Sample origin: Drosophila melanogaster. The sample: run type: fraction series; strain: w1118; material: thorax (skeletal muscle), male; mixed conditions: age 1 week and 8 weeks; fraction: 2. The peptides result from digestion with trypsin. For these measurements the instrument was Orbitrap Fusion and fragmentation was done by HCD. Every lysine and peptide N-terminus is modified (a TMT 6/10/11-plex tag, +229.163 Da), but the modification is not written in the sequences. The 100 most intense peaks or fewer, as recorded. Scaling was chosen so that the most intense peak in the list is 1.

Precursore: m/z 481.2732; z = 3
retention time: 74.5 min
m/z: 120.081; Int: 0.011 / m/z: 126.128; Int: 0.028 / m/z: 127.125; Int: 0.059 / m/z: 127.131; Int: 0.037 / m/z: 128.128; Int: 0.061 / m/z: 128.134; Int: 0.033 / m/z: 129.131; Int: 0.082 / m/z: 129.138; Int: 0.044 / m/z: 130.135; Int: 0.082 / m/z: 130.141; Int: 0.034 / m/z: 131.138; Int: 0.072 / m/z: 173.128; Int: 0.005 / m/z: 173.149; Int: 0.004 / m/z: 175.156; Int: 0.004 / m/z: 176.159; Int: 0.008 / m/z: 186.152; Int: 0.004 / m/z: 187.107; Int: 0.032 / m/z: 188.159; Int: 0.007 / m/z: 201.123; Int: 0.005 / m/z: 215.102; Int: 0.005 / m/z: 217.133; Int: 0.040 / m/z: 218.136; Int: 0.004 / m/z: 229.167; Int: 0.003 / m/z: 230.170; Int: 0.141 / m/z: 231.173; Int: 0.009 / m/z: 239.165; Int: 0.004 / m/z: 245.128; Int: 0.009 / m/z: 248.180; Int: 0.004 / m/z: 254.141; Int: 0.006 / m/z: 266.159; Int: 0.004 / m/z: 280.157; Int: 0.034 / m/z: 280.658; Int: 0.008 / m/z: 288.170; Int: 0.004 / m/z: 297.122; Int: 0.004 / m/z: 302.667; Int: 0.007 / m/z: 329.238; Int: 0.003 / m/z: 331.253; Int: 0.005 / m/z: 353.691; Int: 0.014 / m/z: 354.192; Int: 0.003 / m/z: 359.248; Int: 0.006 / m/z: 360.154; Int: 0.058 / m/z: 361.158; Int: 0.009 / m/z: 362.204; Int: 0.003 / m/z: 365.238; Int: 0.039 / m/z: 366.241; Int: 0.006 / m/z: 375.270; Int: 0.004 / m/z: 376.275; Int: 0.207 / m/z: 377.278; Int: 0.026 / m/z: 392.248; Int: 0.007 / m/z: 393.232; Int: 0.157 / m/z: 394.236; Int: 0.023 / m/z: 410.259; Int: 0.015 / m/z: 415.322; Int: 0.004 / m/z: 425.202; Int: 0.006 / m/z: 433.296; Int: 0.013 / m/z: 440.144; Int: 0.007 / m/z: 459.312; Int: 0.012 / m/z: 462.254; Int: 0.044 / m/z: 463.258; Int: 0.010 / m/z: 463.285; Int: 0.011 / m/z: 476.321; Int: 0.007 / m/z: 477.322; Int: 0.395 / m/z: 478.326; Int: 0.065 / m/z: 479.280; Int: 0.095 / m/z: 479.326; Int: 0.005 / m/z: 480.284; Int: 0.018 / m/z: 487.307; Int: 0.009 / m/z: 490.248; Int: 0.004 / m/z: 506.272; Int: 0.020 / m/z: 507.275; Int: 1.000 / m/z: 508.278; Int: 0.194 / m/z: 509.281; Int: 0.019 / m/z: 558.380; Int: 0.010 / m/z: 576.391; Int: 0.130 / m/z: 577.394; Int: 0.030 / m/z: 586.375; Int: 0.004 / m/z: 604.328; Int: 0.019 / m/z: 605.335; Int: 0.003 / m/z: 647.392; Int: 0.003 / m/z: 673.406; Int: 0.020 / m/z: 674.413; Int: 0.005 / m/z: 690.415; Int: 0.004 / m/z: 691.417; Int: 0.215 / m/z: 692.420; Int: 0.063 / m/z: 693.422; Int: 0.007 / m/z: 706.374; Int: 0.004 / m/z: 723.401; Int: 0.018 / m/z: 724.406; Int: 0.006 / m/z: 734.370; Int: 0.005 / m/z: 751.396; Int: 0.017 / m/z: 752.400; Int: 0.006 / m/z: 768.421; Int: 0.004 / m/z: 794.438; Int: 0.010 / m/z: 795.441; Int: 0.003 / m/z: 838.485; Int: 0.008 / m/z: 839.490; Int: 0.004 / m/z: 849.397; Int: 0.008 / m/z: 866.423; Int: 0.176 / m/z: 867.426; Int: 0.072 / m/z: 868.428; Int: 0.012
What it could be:
#1 YNPFDVTK | confident
Modified residues: only the fixed ones
Precursor error: -2.8 ppm
Cleavages seen: 7 of 7
Species: Drosophila melanogaster
Stretches of unproven order: none
Fragment annotation:
120.081	imm F
126.128	reporter ion
127.125	reporter ion
127.131	reporter ion
128.128	reporter ion
128.134	reporter ion
129.131	reporter ion
129.138	reporter ion
130.135	reporter ion
130.141	reporter ion
131.138	reporter ion
173.128	VT-28 internal
187.107	DV-28 internal
201.123	VT internal
215.102	DV internal
217.133	PF-28 internal
218.136	PF-28 internal isotope
230.170	cleaved tag
231.173	cleaved tag isotope
239.165	y2(2+)
245.128	PF internal
359.248	y1-17
360.154	PFD internal
361.158	PFD internal isotope
365.238	a1
366.241	a1 isotope
376.275	y1
377.278	y1 isotope
393.232	b1
394.236	b1 isotope
459.312	y2-18
477.322	y2
478.326	y2 isotope
479.280	a2
479.326	y2 2nd isotope
480.284	a2 isotope
490.248	b2-17
507.275	b2
508.278	b2 isotope
509.281	b2 2nd isotope
558.380	y3-18
576.391	y3
577.394	y3 isotope
604.328	b3
605.335	b3 isotope
673.406	y4-18
674.413	y4-18 isotope
691.417	y4
692.420	y4 isotope
693.422	y4 2nd isotope
723.401	a4
724.406	a4 isotope
734.370	b4-17
751.396	b4
752.400	b4 isotope
838.485	y5
839.490	y5 isotope
849.397	b5-17
866.423	b5
867.426	b5 isotope
868.428	b5 2nd isotope